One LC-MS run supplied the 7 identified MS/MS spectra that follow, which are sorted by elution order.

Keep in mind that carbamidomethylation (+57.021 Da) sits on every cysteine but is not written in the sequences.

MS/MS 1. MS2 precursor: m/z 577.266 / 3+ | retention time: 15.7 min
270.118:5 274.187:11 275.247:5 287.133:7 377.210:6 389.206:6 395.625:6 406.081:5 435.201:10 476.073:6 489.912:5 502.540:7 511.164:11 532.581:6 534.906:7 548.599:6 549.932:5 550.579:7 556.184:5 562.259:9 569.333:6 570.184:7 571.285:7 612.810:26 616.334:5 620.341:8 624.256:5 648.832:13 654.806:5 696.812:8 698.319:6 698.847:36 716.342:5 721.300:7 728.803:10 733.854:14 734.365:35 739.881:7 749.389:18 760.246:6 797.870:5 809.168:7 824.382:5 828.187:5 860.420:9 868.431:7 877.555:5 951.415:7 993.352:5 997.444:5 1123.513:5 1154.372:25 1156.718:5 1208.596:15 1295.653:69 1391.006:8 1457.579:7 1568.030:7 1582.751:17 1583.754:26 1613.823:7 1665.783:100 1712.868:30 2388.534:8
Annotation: [(274.187, "y2"), (377.210, "y7++"), (489.912, "y14+++"), (612.810, "y11++"), (616.334, "y6"), (698.847, "y13++"), (728.803, "b14++"), (734.365, "y14++"), (868.431, "y8"), (1295.653, "y12"), (1582.751, "y15"), (1583.754, "y15 isotope")]
Suggested sequence: M[Oxidation]DATANEIDHAGVDVR [99%]
Chemical formula: C69H112N22O28S
Calculated mass: 1728.7737 Da

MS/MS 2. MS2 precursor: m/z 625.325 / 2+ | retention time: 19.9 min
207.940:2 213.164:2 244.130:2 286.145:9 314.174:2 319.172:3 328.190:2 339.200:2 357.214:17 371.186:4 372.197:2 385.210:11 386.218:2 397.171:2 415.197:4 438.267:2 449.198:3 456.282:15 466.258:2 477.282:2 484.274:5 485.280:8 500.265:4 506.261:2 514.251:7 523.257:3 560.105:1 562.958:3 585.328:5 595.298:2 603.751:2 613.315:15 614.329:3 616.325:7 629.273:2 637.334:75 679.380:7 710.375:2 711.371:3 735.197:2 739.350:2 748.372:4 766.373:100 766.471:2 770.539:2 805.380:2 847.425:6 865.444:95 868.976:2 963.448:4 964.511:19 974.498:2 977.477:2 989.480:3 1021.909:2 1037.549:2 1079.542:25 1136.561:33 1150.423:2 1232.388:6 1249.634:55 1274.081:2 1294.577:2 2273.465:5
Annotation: [(286.145, "b3"), (314.174, "internal DVV"), (319.172, "y5++"), (328.190, "internal VVE"), (357.214, "a4"), (385.210, "b4"), (456.282, "a5"), (466.258, "b5-H2O"), (484.274, "b5"), (523.257, "y4-NH3"), (585.328, "a6"), (613.315, "b6"), (616.325, "prec-H2O++"), (637.334, "y5"), (710.375, "b7"), (748.372, "y6-H2O"), (766.373, "y6"), (847.425, "y7-H2O"), (865.444, "y7"), (964.511, "y8"), (974.498, "b9"), (1079.542, "y9"), (1136.561, "y10")]
Suggested sequence: IGDVVEPYTTR [99%]
Chemical formula: C55H88N14O19
Calculated mass: 1248.6350 Da

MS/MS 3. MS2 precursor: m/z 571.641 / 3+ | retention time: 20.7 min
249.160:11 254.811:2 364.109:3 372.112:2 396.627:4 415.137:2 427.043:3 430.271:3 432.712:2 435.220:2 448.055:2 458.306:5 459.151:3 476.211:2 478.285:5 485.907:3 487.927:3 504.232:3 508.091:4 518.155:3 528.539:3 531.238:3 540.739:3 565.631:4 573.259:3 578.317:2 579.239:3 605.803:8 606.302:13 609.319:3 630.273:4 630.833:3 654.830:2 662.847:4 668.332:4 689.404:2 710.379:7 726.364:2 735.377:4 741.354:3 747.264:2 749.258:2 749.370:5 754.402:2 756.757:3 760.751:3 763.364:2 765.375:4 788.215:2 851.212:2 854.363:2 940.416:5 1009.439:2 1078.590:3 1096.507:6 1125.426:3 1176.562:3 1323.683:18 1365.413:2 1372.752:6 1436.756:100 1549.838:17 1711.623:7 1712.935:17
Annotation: [(249.160, "a2"), (478.285, "y4"), (540.739, "y9-NH3++"), (565.631, "prec-H2O+++"), (605.803, "y10++"), (609.319, "b10-H2O++"), (710.379, "y12-NH3++"), (726.364, "b12-H2O++"), (735.377, "b12++"), (1323.683, "y11"), (1436.756, "y12"), (1549.838, "y13")]
Suggested sequence: YLLILDNDM[Oxidation]KPHPK [90%]
Chemical formula: C78H125N19O22S
Calculated mass: 1711.8967 Da

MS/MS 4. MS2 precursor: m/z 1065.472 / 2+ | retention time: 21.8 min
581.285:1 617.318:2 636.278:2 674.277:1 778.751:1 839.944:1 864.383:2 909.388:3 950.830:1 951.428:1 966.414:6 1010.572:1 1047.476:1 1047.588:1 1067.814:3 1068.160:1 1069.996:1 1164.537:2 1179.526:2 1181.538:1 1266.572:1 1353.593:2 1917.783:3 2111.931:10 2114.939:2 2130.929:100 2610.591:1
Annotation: [(617.318, "b6"), (636.278, "y5"), (864.383, "b8"), (909.388, "y7"), (966.414, "y8"), (1047.476, "y9-H2O"), (1164.537, "b12"), (1179.526, "y11"), (1266.572, "y12"), (1353.593, "y13"), (1917.783, "y18")]
Suggested sequence: IVTDTSCSSGGVGCIDSVCR [90%]
Chemical formula: C82H140N26O34S3
Calculated mass: 2128.9187 Da

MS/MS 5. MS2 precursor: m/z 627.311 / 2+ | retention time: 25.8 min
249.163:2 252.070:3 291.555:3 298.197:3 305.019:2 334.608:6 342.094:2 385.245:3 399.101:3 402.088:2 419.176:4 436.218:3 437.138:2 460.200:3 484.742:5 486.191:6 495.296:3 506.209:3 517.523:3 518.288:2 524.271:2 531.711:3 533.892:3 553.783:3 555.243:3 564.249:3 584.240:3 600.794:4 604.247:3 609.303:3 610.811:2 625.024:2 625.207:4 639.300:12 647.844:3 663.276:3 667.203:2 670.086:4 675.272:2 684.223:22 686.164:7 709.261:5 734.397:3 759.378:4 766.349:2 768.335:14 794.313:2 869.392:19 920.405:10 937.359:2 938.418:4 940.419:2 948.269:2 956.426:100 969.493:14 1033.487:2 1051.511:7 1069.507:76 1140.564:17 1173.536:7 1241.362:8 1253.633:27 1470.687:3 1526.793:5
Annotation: [(385.245, "b4"), (524.271, "y4"), (639.300, "y5"), (768.335, "y6"), (869.392, "y7"), (938.418, "y8-H2O"), (956.426, "y8"), (1051.511, "y9-H2O"), (1069.507, "y9"), (1253.633, "prec")]
Suggested sequence: LALSTEDFETK [99%]
Chemical formula: C55H88N12O21
Calculated mass: 1252.6187 Da

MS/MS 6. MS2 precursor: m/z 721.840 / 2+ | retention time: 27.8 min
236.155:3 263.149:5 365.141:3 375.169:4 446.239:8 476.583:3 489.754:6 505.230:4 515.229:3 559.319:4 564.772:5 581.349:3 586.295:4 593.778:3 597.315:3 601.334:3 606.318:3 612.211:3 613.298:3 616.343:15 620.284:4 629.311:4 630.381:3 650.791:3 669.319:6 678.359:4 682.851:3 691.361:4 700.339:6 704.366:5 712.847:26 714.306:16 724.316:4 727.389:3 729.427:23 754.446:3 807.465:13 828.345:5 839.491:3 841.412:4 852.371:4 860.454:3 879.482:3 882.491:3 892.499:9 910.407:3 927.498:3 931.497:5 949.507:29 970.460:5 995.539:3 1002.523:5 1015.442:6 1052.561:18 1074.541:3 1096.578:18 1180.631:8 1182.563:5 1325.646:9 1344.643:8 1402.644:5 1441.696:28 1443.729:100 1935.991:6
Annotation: [(446.239, "y5"), (559.319, "y6"), (616.343, "y7"), (620.284, "y12-NH3++"), (712.847, "prec-H2O++"), (729.427, "y8"), (892.499, "y9"), (949.507, "y10"), (1096.578, "y11")]
Suggested sequence: GECFGYLGINGAGK [99%]
Chemical formula: C63H95N17O20S
Calculated mass: 1441.6660 Da

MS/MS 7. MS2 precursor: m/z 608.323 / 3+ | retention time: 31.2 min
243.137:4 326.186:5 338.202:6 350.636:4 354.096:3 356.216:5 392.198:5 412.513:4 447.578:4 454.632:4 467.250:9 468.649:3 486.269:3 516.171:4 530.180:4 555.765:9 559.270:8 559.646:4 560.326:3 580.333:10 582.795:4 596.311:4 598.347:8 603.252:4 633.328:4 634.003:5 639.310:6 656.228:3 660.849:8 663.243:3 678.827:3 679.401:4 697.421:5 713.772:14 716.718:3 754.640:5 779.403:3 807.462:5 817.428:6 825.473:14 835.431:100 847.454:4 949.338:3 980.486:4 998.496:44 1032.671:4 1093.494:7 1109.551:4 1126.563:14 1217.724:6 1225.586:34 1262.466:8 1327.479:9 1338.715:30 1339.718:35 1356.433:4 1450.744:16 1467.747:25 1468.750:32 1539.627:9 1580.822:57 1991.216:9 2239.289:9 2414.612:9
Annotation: [(243.137, "b2"), (338.202, "b3-H2O"), (356.216, "b3"), (467.250, "b4-H2O"), (580.333, "b5-H2O"), (598.347, "b5"), (639.310, "y5"), (660.849, "y11-H2O++"), (679.401, "b6-H2O"), (697.421, "b6"), (807.462, "b7-H2O"), (817.428, "y7-H2O"), (825.473, "b7"), (835.431, "y7"), (847.454, "y14++"), (980.486, "y8-H2O"), (998.496, "y8"), (1126.563, "y9"), (1338.715, "y11"), (1339.718, "y11 isotope"), (1450.744, "b12"), (1467.747, "y12"), (1468.750, "y12 isotope"), (1580.822, "y13")]
Suggested sequence: ELLELVQYPVEHPEK [99%]
Chemical formula: C84H131N19O26
Calculated mass: 1821.9513 Da

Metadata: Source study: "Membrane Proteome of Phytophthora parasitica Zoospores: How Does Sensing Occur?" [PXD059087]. The sample derives from Phytophthora nicotianae. Sample details: material: zoospore cell body membrane fraction; time: zoospore stage; medium: V8 liquid medium, then 2% water agar for 7 days, zoospores released in water; extract: membrane-enriched (Mem-PER), SDS-PAGE gel band in-gel tryptic digest. Proteins were digested with trypsin. Analysis was carried out on timsTOF Pro.